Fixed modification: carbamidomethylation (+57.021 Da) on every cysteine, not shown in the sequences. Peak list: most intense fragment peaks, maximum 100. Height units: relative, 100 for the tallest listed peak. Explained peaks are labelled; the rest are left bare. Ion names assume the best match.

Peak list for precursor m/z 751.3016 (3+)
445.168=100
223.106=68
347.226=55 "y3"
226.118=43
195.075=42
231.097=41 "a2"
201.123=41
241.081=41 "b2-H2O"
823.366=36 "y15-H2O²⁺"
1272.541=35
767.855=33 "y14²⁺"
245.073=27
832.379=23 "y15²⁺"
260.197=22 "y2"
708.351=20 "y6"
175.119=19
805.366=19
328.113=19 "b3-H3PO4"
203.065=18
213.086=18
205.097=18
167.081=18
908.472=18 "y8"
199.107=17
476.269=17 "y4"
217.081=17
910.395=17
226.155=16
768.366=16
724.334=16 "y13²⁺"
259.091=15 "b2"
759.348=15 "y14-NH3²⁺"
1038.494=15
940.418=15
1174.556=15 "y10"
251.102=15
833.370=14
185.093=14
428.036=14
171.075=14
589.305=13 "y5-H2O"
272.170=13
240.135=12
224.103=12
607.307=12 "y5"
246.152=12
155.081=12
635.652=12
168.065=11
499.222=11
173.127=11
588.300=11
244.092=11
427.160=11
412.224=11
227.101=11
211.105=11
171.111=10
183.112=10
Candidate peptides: {"EES[Phospho]YESSGEHESLTMESLK": 0.45, "EESY[Phospho]ESSGEHESLTMESLK": 0.35, "EESYES[Phospho]SGEHESLTMESLK": 0.15}
The site of the modification is ambiguous.
Precursor neutral mass: 2250.883 Da

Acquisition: Organisms in this study: Macaca mulatta and Rattus norvegicus. Proteins were cut into peptides with trypsin. Data acquired on Q Exactive.